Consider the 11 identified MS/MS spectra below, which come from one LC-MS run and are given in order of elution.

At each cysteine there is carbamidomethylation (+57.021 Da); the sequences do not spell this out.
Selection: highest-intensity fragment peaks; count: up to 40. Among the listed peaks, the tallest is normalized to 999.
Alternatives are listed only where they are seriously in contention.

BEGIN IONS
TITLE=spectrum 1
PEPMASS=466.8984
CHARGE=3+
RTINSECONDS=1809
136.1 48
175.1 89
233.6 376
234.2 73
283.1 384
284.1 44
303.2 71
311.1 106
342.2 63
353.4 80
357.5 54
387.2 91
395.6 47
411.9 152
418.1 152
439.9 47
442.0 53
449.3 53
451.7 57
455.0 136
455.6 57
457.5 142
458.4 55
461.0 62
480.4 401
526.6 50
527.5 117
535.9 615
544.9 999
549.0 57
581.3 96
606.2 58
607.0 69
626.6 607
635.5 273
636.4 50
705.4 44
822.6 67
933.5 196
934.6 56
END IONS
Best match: FYEHGALDYKR
Estimated probability: 99%
Competing matches: none found
Intensity explained: 75%
Protein's organism: Staphylococcus aureus
Peaks accounted for: 175.1 -> y1, 303.2 -> y2, 233.6 -> y3^2, 581.3 -> y4, 822.6 -> y7, 411.9 -> y7^2, 480.4 -> y8^2, 544.9 -> y9^2, 626.6 -> y10^2, 418.1 -> y10^3, 311.1 -> b2, 705.4 -> b6, 353.4 -> b6^2, 933.5 -> b8, 549.0 -> b9^2, 449.3 -> y3-NH3, 535.9 -> y9-H2O^2, 283.1 -> a2, 461.0 -> parent-H2O^3, 136.1 -> imm. Y, 934.6 -> b8 13C

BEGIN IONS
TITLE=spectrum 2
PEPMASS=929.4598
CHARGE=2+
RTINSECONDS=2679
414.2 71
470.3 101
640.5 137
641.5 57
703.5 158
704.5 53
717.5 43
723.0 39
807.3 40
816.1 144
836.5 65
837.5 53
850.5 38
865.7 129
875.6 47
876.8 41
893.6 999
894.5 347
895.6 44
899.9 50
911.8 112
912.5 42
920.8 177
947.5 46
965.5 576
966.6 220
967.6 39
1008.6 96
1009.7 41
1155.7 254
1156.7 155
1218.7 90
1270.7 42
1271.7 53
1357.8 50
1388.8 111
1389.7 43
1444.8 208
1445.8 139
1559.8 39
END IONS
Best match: KVADSSDFDGPVGIGHTR
Estimated probability: 99%
Competing matches: none found
Intensity explained: 87%
Protein's organism: Staphylococcus aureus
Peaks accounted for: 470.3 -> y4, 640.5 -> y6, 836.5 -> y8, 893.6 -> y9, 1008.6 -> y10, 1155.7 -> y11, 1270.7 -> y12, 1357.8 -> y13, 1444.8 -> y14, 723.0 -> y14^2, 1559.8 -> y15, 816.1 -> y16^2, 865.7 -> y17^2, 414.2 -> b4, 703.5 -> b7, 850.5 -> b8, 965.5 -> b9, 1218.7 -> b12, 1388.8 -> b14, 875.6 -> y9-H2O, 947.5 -> b9-H2O, 920.8 -> parent-H2O^2, 641.5 -> y6 13C, 704.5 -> b7 13C, 894.5 -> y9 13C, 966.6 -> b9 13C, 1009.7 -> y10 13C, 1156.7 -> y11 13C, 1389.7 -> b14 13C

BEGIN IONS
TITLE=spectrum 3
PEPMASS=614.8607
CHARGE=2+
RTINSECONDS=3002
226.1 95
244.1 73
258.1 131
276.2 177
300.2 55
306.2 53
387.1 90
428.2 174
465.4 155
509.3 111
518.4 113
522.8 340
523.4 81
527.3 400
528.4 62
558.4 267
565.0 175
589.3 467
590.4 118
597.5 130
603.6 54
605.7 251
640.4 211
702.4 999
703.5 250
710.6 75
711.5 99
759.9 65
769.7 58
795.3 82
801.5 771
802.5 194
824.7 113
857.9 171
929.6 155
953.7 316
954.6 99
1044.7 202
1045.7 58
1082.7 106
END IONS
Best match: LADKVIALEEK
Estimated probability: 99%
Competing matches: none found
Intensity explained: 85%
Protein's organism: Staphylococcus aureus
Peaks accounted for: 276.2 -> y2, 518.4 -> y4, 589.3 -> y5, 702.4 -> y6, 801.5 -> y7, 929.6 -> y8, 465.4 -> y8^2, 1044.7 -> y9, 522.8 -> y9^2, 558.4 -> y10^2, 300.2 -> b3, 428.2 -> b4, 527.3 -> b5, 640.4 -> b6, 711.5 -> b7, 824.7 -> b8, 953.7 -> b9, 1082.7 -> b10, 258.1 -> y2-H2O, 387.1 -> y3-H2O, 509.3 -> b5-H2O, 605.7 -> parent-H2O^2, 528.4 -> b5 13C, 590.4 -> y5 13C, 703.5 -> y6 13C, 802.5 -> y7 13C, 954.6 -> b9 13C, 1045.7 -> y9 13C

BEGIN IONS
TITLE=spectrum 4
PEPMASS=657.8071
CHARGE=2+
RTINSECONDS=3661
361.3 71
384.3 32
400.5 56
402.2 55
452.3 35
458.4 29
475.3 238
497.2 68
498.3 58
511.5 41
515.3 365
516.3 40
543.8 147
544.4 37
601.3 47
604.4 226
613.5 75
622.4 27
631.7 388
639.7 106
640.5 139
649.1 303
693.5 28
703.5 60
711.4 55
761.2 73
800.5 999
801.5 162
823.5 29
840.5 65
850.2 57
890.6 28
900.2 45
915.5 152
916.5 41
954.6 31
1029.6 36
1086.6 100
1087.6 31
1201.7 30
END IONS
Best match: IDGNDPVENWR
Estimated probability: 99%
Competing matches: none found
Intensity explained: 72%
Protein's organism: Staphylococcus aureus
Peaks accounted for: 361.3 -> y2, 475.3 -> y3, 604.4 -> y4, 703.5 -> y5, 800.5 -> y6, 915.5 -> y7, 1029.6 -> y8, 1086.6 -> y9, 543.8 -> y9^2, 1201.7 -> y10, 601.3 -> y10^2, 515.3 -> b5, 711.4 -> b7, 840.5 -> b8, 954.6 -> b9, 497.2 -> b5-H2O, 693.5 -> b7-H2O, 823.5 -> b8-NH3, 649.1 -> parent-H2O^2, 516.3 -> b5 13C, 801.5 -> y6 13C, 916.5 -> y7 13C, 1087.6 -> y9 13C

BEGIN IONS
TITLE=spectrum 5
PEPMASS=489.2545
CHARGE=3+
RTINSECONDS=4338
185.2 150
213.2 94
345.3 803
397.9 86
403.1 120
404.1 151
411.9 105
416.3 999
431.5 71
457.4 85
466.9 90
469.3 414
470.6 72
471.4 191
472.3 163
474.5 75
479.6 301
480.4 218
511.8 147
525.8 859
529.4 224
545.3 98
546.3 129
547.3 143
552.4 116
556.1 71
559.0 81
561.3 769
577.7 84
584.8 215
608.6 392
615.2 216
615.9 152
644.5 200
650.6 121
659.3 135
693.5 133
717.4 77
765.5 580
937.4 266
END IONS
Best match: LREEMYDIAGLR
Estimated probability: 90%
Competing matches: none found
Intensity explained: 54%
Protein's organism: Staphylococcus aureus
Peaks accounted for: 345.3 -> y3, 416.3 -> y4, 529.4 -> y5, 644.5 -> y6, 404.1 -> y7^2, 659.3 -> b5, 411.9 -> b6^2, 937.4 -> b7, 469.3 -> b7^2, 525.8 -> b8^2, 561.3 -> b9^2, 552.4 -> b9-H2O^2

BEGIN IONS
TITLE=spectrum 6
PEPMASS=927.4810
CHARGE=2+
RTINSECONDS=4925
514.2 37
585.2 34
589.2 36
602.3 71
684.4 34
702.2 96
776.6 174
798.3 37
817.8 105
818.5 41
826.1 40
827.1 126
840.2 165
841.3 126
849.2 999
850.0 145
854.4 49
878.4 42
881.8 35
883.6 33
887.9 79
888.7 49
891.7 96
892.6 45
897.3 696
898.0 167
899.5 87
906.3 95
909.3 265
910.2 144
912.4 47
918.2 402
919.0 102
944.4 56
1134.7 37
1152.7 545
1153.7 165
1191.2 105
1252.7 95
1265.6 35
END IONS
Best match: GDMGVEIPPEKVPMVQK
Estimated probability: 90%
Competing matches: none found
Intensity explained: 24%
Protein's organism: Staphylococcus aureus
Peaks accounted for: 602.3 -> y5, 1152.7 -> y10, 1265.6 -> y11, 589.2 -> b6, 702.2 -> b7, 1252.7 -> b12, 585.2 -> y5-NH3, 1134.7 -> y10-H2O, 878.4 -> b9-H2O, 918.2 -> parent-H2O^2

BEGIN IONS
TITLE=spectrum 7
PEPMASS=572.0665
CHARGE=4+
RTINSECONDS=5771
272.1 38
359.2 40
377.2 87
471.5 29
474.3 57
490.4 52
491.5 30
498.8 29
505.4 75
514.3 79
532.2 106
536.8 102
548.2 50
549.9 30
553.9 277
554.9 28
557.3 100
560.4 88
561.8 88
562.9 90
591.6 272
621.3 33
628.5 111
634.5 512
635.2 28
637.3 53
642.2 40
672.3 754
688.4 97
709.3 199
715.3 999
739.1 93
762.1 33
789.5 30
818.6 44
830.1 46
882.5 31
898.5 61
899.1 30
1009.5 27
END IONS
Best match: AAELELPLTKEEKETLIAMR
Estimated probability: 90%
Competing matches: none found
Intensity explained: 75%
Peaks accounted for: 377.2 -> y3, 490.4 -> y4, 830.1 -> y14^2, 553.9 -> y14^3, 591.6 -> y15^3, 634.5 -> y16^3, 672.3 -> y17^3, 715.3 -> y18^3, 739.1 -> y19^3, 272.1 -> b3, 514.3 -> b5, 561.8 -> b15^3, 898.5 -> b16^2, 359.2 -> y3-H2O, 628.5 -> y16-H2O^3, 709.3 -> y18-H2O^3

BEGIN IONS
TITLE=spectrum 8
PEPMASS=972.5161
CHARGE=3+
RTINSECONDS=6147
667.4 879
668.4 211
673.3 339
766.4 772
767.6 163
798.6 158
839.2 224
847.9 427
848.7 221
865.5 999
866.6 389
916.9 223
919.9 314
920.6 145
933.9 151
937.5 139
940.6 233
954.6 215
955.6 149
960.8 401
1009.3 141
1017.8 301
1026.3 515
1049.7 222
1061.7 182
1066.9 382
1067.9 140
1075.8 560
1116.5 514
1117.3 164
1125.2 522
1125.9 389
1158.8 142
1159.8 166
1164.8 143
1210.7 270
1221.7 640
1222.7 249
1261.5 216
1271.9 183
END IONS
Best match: SRGPSASLLVQNGTLNVGDAIVVGNTYGR
Estimated probability: 90%
Competing matches: none found
Intensity explained: 61%
Protein's organism: Staphylococcus aureus
Peaks accounted for: 667.4 -> y6, 766.4 -> y7, 865.5 -> y8, 1049.7 -> y10, 1164.8 -> y11, 1221.7 -> y12, 798.6 -> b16^2, 847.9 -> b17^2, 1026.3 -> b21^2, 1075.8 -> b22^2, 1125.2 -> b23^2, 1261.5 -> b26^2, 839.2 -> b17-H2O^2, 940.6 -> a10, 1210.7 -> b12 or b25^2, 668.4 -> y6 13C, 767.6 -> y7 13C, 866.6 -> y8 13C, 1222.7 -> y12 13C

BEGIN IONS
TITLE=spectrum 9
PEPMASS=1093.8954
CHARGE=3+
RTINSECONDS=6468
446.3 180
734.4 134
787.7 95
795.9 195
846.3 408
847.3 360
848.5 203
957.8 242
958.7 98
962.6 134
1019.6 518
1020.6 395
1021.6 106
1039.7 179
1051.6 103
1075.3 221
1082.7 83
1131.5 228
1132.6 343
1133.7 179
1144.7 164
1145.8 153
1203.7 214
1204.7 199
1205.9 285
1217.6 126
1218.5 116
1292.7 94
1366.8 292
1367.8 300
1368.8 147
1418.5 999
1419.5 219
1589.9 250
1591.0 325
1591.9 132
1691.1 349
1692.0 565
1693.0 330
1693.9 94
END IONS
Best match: KGFIPVNDKFETNVPNIYAIGDIATSHYR
Estimated probability: 90%
Competing matches: none found
Intensity explained: 49%
Protein's organism: Staphylococcus aureus
Peaks accounted for: 734.4 -> y6, 962.6 -> y8, 1019.6 -> y9, 1132.6 -> y10, 1203.7 -> y11, 1366.8 -> y12, 1691.1 -> y15, 846.3 -> y15^2, 1051.6 -> y28^3, 446.3 -> b4, 1589.9 -> b14, 795.9 -> b14^2, 957.8 -> b17^2, 1131.5 -> b20^2, 1217.6 -> b22^2, 1020.6 -> y9 13C, 1133.7 -> y10 13C, 1204.7 -> y11 13C, 1367.8 -> y12 13C

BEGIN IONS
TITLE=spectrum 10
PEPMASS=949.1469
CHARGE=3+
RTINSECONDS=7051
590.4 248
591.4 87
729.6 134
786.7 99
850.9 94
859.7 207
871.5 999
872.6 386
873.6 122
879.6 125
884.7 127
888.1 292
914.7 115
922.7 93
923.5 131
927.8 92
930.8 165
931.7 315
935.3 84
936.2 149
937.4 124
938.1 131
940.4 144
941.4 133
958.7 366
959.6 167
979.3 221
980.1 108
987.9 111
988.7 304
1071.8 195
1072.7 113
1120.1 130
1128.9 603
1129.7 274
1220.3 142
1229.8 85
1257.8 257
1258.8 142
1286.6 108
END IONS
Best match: QFLGQMDKPDVDTIEGLSPAISIDQK
Estimated probability: 90%
Competing matches: none found
Intensity explained: 54%
Protein's organism: Staphylococcus aureus
Peaks accounted for: 590.4 -> y5, 871.5 -> y8, 958.7 -> y9, 1071.8 -> y10, 1257.8 -> y12, 859.7 -> b15^2, 888.1 -> b16^2, 1286.6 -> b24^2, 729.6 -> b13-H2O^2, 1128.9 -> y11 or b21^2, 591.4 -> y5 13C, 872.6 -> y8 13C, 959.6 -> y9 13C, 1072.7 -> y10 13C, 1258.8 -> y12 13C

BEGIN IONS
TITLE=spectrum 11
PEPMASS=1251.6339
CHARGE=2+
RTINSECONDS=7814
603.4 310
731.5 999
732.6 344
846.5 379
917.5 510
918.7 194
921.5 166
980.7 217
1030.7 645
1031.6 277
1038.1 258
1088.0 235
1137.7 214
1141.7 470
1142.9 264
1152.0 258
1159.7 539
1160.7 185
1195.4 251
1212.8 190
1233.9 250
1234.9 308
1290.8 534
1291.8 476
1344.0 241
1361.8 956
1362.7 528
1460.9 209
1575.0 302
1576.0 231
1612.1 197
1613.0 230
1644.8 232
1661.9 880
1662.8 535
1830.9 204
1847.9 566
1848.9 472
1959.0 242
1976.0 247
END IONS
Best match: ISQVVQWSNVAMEIADKWQNR
Estimated probability: 99%
Competing matches: none found
Intensity explained: 86%
Protein's organism: Staphylococcus aureus
Peaks accounted for: 603.4 -> y4, 731.5 -> y5, 846.5 -> y6, 917.5 -> y7, 1030.7 -> y8, 1159.7 -> y9, 1290.8 -> y10, 1361.8 -> y11, 1460.9 -> y12, 1575.0 -> y13, 1661.9 -> y14, 1847.9 -> y15, 1976.0 -> y16, 1038.1 -> y17^2, 1088.0 -> y18^2, 1152.0 -> y19^2, 1195.4 -> y20^2, 1141.7 -> b10, 1212.8 -> b11, 1644.8 -> y14-NH3, 1830.9 -> y15-NH3, 1959.0 -> y16-NH3, 732.6 -> y5 13C, 918.7 -> y7 13C, 1031.6 -> y8 13C, 1160.7 -> y9 13C, 1291.8 -> y10 13C, 1362.7 -> y11 13C, 1576.0 -> y13 13C, 1662.8 -> y14 13C, 1848.9 -> y15 13C

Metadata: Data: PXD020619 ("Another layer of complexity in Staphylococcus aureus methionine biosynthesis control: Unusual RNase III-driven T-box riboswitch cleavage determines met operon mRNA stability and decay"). Organism of origin: Staphylococcus aureus subsp. aureus str. Newman. Sample details: strain: Newman; material: cells; medium: chemically defined medium without methionine; treatment: methionine addition after methionine deprivation; dose: 10 mM methionine; time: 240 min after methionine addition; method: Orbitrap Elite, label-free. Cleaved with trypsin. Precursors were fragmented using CID. Expect fragment mass errors of up to 0.5 m/z.